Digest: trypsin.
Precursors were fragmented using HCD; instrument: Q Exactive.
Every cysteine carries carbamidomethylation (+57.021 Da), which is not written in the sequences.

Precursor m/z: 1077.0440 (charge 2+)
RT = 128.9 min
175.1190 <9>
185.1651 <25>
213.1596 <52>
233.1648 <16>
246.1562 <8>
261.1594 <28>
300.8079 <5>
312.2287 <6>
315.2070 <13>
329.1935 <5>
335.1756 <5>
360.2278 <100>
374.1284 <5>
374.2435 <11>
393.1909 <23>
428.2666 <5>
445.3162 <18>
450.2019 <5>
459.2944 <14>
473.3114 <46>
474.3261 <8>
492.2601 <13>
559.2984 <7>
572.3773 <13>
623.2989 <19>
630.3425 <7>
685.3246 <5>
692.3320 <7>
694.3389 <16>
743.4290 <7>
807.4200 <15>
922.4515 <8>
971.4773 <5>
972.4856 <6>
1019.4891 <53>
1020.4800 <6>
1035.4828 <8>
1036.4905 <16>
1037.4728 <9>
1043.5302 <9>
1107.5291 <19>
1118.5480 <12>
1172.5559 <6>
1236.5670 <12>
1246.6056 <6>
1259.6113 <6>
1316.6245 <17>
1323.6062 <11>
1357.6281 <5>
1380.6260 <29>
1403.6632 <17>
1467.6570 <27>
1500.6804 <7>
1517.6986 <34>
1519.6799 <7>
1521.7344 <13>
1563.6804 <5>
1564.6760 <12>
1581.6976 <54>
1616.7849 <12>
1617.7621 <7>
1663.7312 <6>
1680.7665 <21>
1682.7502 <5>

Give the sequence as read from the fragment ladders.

Precursor (2+) at m/z 1077.0440: neutral mass 2152.073 Da.

y series (read from the C-terminus; start 19.018, water plus a proton):
y1 175.1190: +156.1012 = R
y2 246.1562: +71.0372 = A
y3 393.1909: +147.0347 = M(+15.99)
y4 492.2601: +99.0692 = V
y5 623.2989: +131.0388 = M
y6 694.3389: +71.0400 = A
y7 807.4200: +113.0811 = L/I
y8 922.4515: +115.0315 = D
y9 1036.4905: +114.0390 = N
y10 1107.5291: +71.0386 = A
y11 1236.5670: +129.0379 = E
y12 1323.6062: +87.0392 = S
y13 1380.6260: +57.0198 = G
y14 1467.6570: +87.0310 = S
y15 1581.6976: +114.0406 = N
y16 1680.7665: +99.0689 = V
Beyond the last y ion, up to the whole peptide (MH+): 472.31 = residues not identified by this step

b ions, from the N-terminus, starting at a proton (1.007):
b2 213.1596: +212.1523 = maybe L/I + V; order not shown
b3 360.2278: +147.0682 = F
b4 473.3114: +113.0836 = L/I
b5 572.3773: +99.0659 = V

So far the sequence reads (212.1523 Da)FLVNSGSEANDLAMVM[Oxidation]AR, with masses in place of the unread parts. Each L may be isoleucine.

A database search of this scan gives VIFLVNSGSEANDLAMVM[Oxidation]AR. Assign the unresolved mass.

- VI: calculated 212.152, observed 212.1523
The whole peptide comes to 2152.066 Da, against 2152.073 measured.

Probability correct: 99%
Identified fragments:
  360.2278 b3
  1581.6976 y15
  213.1596 b2
  473.3114 b4
  1517.6986 y15-CH4SO
  1380.6260 y13
  261.1594 internal-IF
  1467.6570 y14
  185.1651 a2
  393.1909 y3
  1680.7665 y16
  623.2989 y5
  1107.5291 y10
  445.3162 a4
  1403.6632 y14-CH4SO
  1316.6245 y13-CH4SO
  233.1648 internal-IF-CO
  1036.4905 y9
  694.3389 y6
  807.4200 y7
  572.3773 b5
  492.2601 y4
  1564.6760 y15-NH3
  1236.5670 y11
  1323.6062 y12
  374.2435 internal-IFL
  175.1190 y1
  1043.5302 y10-CH4SO
  922.4515 y8
  246.1562 y2
  559.2984 y5-CH4SO
  630.3425 y6-CH4SO
  1259.6113 y12-CH4SO
  1663.7312 y16-NH3
  972.4856 y9-CH4SO
  1563.6804 y15-H2O
  329.1935 y3-CH4SO